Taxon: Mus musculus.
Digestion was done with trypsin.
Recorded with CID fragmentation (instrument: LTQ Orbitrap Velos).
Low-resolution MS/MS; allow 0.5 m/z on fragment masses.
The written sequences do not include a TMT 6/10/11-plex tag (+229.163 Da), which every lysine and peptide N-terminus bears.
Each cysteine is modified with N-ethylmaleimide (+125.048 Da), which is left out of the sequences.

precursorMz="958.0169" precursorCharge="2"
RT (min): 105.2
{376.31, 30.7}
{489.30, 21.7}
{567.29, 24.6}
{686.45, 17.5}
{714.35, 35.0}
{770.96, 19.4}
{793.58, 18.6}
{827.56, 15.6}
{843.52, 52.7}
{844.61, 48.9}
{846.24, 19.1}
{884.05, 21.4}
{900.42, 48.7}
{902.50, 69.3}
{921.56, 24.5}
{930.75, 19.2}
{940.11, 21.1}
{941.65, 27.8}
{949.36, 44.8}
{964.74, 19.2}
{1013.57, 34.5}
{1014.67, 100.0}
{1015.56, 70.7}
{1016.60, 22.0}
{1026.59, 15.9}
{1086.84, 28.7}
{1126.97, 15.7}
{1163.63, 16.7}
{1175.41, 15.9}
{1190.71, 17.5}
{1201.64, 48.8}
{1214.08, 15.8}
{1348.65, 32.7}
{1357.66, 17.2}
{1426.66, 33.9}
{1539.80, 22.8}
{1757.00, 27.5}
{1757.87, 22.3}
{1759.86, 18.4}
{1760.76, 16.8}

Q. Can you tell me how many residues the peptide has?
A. Peptide length = 11 residues.

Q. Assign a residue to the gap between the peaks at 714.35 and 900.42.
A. With a residue mass of 186.08, tryptophan (W) matches the gap of 186.07.

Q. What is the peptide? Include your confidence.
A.
  SSYFWLCNALK (secure, 99%)

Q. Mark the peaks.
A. 376.31 y1, 489.30 y2, 902.50 y5, 1015.56 y6, 1201.64 y7, 1348.65 y8, 567.29 b3, 714.35 b4, 900.42 b5, 1013.57 b6, 1426.66 b9, 1539.80 b10, 686.45 a4, 949.36 precursor-H2O 2+, 1016.60 y6 13C